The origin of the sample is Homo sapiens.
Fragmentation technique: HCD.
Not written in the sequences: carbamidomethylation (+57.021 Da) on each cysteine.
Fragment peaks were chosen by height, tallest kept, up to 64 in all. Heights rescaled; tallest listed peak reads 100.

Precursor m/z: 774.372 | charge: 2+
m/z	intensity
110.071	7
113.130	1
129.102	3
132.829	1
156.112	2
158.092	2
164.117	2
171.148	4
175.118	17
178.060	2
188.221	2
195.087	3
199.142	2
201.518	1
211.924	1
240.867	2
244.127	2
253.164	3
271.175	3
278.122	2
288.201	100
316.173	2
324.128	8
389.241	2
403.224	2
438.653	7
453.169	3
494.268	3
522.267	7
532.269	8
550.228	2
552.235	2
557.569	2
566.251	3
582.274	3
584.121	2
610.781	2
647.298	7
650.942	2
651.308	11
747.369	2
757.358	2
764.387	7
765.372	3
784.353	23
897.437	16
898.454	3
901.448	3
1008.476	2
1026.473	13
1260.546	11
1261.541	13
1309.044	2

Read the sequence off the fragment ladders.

The precursor at m/z 774.372 with charge 2+ has a neutral mass of 1546.729 Da.

Stepping through the y ions from the C-terminus, beginning from water plus a proton (19.018):
y1 175.118: +156.100 = R
y2 288.201: +113.083 = L/I
y3 403.224: +115.023 = D
y4 532.269: +129.045 = E
y5 647.298: +115.029 = D
y6 784.353: +137.055 = H
y7 897.437: +113.084 = L/I
y8 1026.473: +129.036 = E
Step from the last y ion to MH+: 521.26 = residues not identified by this step

Beginning at a proton (1.007), read the b ions from the N-terminus:
b2 199.142: +198.135 = maybe V + V
b(n) 522.267: +323.125 = tentatively H + W, order unknown
b(n) 651.308: +129.041 = E
b(n) 764.387: +113.079 = L/I
b(n) 901.448: +137.061 = H
b(n) 1260.546: +359.098 = residues not identified by this step
How far from the last b ion to MH+ minus water? 269.18 = tentatively L/I + R, order unknown

Result: [198.135 Da][323.125 Da]ELHDEDLR, incomplete where a mass is shown. L stands for leucine or isoleucine, which have the same mass.

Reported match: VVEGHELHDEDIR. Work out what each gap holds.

VV accounts for the 198.135 gap (calc. 198.137).
EGH accounts for the 323.125 gap (calc. 323.123).
Whole peptide: calculated 1546.738 Da, measured 1546.729.

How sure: 0.99
Interpreted peaks: y1 +R = 175.118, y2 +I = 288.201, y3 +D = 403.224, y4 +E = 532.269, y5 +D = 647.298, y6 +H = 784.353, y7 +L = 897.437, y8 +E = 1026.473, y9^2 +H = 582.274, y10^2 +G = 610.781, b2 +VV = 199.142, b5 +EGH = 522.267, b6 +E = 651.308, b7 +L = 764.387, b8 +H = 901.448, b11 +DED = 1260.546, y1-NH3 = 158.092, y2-NH3 = 271.175, y8-H2O = 1008.476, a2 = 171.148, a5 = 494.268, precursor-H2O^2 = 765.372, GH internal = 195.087, EGH internal = 324.128, EGHE internal = 453.169, imm H = 110.071, b11 isotope = 1261.541